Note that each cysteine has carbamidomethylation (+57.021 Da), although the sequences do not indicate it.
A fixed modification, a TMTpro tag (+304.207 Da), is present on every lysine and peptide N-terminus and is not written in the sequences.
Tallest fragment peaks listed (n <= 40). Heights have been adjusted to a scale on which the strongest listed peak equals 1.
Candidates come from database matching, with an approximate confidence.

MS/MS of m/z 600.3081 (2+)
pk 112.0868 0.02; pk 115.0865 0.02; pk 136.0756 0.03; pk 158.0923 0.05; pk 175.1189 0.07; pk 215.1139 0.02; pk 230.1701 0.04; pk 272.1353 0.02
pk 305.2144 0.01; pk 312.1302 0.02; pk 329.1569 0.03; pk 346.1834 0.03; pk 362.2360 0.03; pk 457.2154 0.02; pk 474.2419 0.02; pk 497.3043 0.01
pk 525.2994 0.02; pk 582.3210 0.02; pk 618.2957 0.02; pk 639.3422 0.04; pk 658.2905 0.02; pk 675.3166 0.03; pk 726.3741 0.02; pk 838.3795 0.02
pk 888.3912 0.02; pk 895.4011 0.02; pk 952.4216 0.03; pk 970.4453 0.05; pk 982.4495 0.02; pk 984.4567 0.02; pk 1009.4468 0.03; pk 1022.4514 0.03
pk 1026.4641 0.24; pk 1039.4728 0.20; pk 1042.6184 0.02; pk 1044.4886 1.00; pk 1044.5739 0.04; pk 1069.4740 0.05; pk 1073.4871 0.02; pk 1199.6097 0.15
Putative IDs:
1) GYGGSQGGGR - very high
Theoretical neutral mass: 1198.6015 Da
Cleavages seen: 7 of 9
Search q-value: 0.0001
Precursor neutral mass: 1198.602 Da
Order taken from the database: none
Peak assignments: imm R-NH3 (112.0868); imm Y (136.0756); y1-NH3 (158.0923); y1 (175.1189); y2-NH3 (215.1139); y3-NH3 (272.1353); intact tag (305.2144); y4-NH3 (329.1569); y4 (346.1834); b1 (362.2360); y5-NH3 (457.2154); y5 (474.2419); a2 (497.3043); b2 (525.2994); b3 (582.3210); y7 (618.2957); b4 (639.3422); y8-NH3 (658.2905); y8 (675.3166); b5 (726.3741); y9 (838.3795); precursor (1199.6097)

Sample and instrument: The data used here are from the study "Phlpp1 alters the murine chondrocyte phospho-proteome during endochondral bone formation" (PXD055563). The origin of the sample is Mus musculus. Cell lysis in SDS/TEAB, S-trap trypsin digestion, TMTpro labelling, basic pH fractionation into 12 concatenated fractions; part analysed as total proteome, rest Fe-NTA phosphopeptide enriched; nanoLC C18 120 min gradient, Orbitrap Eclipse DDA. Sample conditions: material: chondrocytes; extract: total protein (unenriched); fraction: 08. Digested with trypsin.